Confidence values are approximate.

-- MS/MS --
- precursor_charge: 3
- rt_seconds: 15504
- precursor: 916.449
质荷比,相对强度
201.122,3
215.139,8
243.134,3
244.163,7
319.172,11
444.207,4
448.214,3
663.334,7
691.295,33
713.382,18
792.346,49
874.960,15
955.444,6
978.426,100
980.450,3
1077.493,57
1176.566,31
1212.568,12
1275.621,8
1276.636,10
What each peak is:
y3 319.172
y4 448.214
y6 691.295
y7 792.346
y8 978.426
y9 1077.493
y10 1176.566
y11 1275.621
b2 215.139
b4 444.207
b7 713.382
b12-H2O 1212.568
SL internal 201.122
LE internal 243.134
Best match: TLNDLGVETEASLEVVVWTNEEGSR
P(correct): 0.90
Mods: none | Matched intensity: 88% | Bonds covered: 11 of 24 | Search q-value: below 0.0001 | Species: Pseudomonas putida | Neutral mass: 2746.325 Da | Order taken from the database: T1-L2, N3-D4, L5-V7, E8-E14, N20-E21, G23-R25

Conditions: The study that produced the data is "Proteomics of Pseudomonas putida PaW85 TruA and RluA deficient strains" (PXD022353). Source species: Pseudomonas putida KT2440. The sample: strain: PaW85 (KT2440 isogenic); material: whole cells; genotype: wild type; medium: M9 glucose + casamino acids; time: mid-log phase. Proteolysis: trypsin. The instrument in this experiment was LTQ Orbitrap XL.